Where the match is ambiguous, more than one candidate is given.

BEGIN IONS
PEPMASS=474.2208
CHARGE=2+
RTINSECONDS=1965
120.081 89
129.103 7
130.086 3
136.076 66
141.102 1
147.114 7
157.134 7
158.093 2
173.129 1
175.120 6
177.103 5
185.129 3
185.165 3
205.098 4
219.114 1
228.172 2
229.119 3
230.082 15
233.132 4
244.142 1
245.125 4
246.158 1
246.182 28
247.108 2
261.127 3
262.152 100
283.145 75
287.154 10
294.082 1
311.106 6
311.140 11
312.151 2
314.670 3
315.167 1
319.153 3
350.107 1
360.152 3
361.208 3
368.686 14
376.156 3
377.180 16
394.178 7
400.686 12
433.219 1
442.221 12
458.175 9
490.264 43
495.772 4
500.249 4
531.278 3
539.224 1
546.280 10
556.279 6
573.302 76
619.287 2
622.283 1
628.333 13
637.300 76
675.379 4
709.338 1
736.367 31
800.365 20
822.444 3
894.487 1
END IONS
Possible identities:
  FYM(+15.99)LDSR | 0.99
Modified residues: oxidation on M3 | Calculated monoisotopic mass: 946.4219 Da | Mass error: +5.5 ppm | Bond coverage: 6 of 6 | Species: Homo sapiens | Order not shown by the fragments: none
Fragment ions:
* 262.152 = y(2)+
* 120.081 = imm F
* 573.302 = y(5)-CH4SO+
* 637.300 = y(5)+
* 283.145 = a(2)+
* 136.076 = imm Y
* 490.264 = y(4)+
* 736.367 = y(6)-CH4SO+
* 800.365 = y(6)+
* 377.180 = y(3)+
* 368.686 = y(6)-CH4SO++
* 442.221 = p-CH4SO++
* 400.686 = y(6)++
* 311.140 = b(2)+
* 287.154 = y(5)-CH4SO++
* 458.175 = b(3)+
* 394.178 = b(3)-CH4SO+
* 311.106 = int(YM(+15.99))
* 175.120 = y(1)+
* 245.125 = y(2)-NH3+
* 233.132 = int(M(+15.99)L-CO)
* 376.156 = int(M(+15.99)LD)
* 261.127 = int(M(+15.99)L)
* 229.119 = int(LD)
* 319.153 = y(5)++
* 360.152 = y(3)-NH3+
* 158.093 = y(1)-NH3+
* 619.287 = y(5)-H2O+
* 244.142 = y(2)-H2O+

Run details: Taxonomy: Homo sapiens. The proteins were cleaved with trypsin. MS2 fragmentation method: HCD.